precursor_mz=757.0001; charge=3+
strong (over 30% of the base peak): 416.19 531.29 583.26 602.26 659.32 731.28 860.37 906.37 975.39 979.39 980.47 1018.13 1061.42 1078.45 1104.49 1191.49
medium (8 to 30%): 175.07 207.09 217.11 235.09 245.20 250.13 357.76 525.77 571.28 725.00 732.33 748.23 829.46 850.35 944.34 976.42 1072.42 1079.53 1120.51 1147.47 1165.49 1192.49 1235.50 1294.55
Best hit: FSSAARDDEVSEDEEADQLR
Confidence in the match: 99%
Modifications: none
Calculated monoisotopic mass: 2267.9778 Da
Precursor error: +0.3 ppm
Matched intensity: 74%
Cleavages seen: 13 of 19
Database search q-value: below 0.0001
From protein: Peroxisomal leader peptide-processing protease (TYSND1, Q2T9J0)
Location: 161-180
Measured neutral mass: 2267.978 Da
Peak labels: 175.07 is y1+; 207.09 is a2+; 217.11 is b2-H2O+; 235.09 is b2+; 416.19 is y3+; 531.29 is y4+; 583.26 is b11++; 602.26 is y5+; 731.28 is y6+; 732.33 is y6+ M+1; 850.35 is b8+; 860.37 is y7+; 975.39 is y8+; 976.42 is y8+ M+1; 979.39 is b9+; 980.47 is b9+ M+1; 1018.13 is y18++; 1061.42 is y19++; 1078.45 is b10+; 1079.53 is b10+ M+1; 1104.49 is y9+; 1147.47 is b11-H2O+; 1165.49 is b11+; 1191.49 is y10+; 1192.49 is y10+ M+1; 1294.55 is b12+

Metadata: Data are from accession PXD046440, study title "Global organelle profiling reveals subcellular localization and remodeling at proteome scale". The study's record names Homo sapiens and Human coronavirus OC43. For digestion, trypsin was used. Run on Orbitrap Fusion Lumos, fragmented with HCD. Fragment masses are of low resolution, good to about 0.5 m/z.